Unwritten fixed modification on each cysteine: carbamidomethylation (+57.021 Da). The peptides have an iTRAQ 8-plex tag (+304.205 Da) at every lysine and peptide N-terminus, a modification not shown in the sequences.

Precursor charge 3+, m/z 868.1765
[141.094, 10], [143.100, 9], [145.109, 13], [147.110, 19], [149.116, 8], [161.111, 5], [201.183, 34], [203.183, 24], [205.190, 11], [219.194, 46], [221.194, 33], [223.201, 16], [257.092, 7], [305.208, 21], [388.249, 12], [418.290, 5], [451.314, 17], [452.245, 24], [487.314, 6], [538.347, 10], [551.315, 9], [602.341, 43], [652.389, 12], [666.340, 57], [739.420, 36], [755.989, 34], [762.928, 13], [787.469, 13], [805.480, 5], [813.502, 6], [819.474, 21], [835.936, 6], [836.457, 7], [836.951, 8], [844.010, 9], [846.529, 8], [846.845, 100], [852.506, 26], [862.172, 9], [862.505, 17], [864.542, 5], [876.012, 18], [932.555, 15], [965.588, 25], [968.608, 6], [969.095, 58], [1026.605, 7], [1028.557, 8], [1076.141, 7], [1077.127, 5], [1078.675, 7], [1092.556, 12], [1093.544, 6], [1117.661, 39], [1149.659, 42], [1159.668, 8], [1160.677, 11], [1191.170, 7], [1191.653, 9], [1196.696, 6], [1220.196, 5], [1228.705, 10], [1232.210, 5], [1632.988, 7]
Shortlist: {"M(ox)VDPLTDKIIISNSK": "99%"}
Modifications: oxidation on M1
Matched intensity: 55%
Cleavages seen: 12 of 14
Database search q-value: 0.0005
Source protein: Uncharacterized protein (PHATRDRAFT_47667, B7G4H1)
Taxon: Phaeodactylum tricornutum
Order not fixed by the main ion series: P4-T6
Interpreted peaks: y1 at 451.314, b1 at 452.245, b2-CH4SO at 487.314, y2 at 538.347, b2 at 551.315, b3-CH4SO at 602.341, y3 at 652.389, b3 at 666.340, y4 at 739.420, y8++ at 755.989, b8++ at 762.928, y9++ at 813.502, b9++ at 819.474, precursor-CH4SO+++ at 846.845, y5 at 852.506, precursor-H2O+++ at 862.172, precursor-NH3+++ at 862.505, b10++ at 876.012, b11++ at 932.555, y6 at 965.588, y12++ at 969.095, y13++ at 1026.605, b7-CH4SO at 1028.557, y14++ at 1076.141, y7 at 1078.675, b7 at 1092.556

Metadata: Sample organism: Phaeodactylum tricornutum. The diatom Phaeodactylum tricornutum was grown under varying iron levels over a diel cycle, or under short-term nitrogen changes with different nitrogen sources. The proteome and phosphoproteome were profiled with iTRAQ labelling to find phosphorylation changes tied to nutrient status. The sample: material: cells. The digestion used trypsin. Measured on LTQ Orbitrap Velos.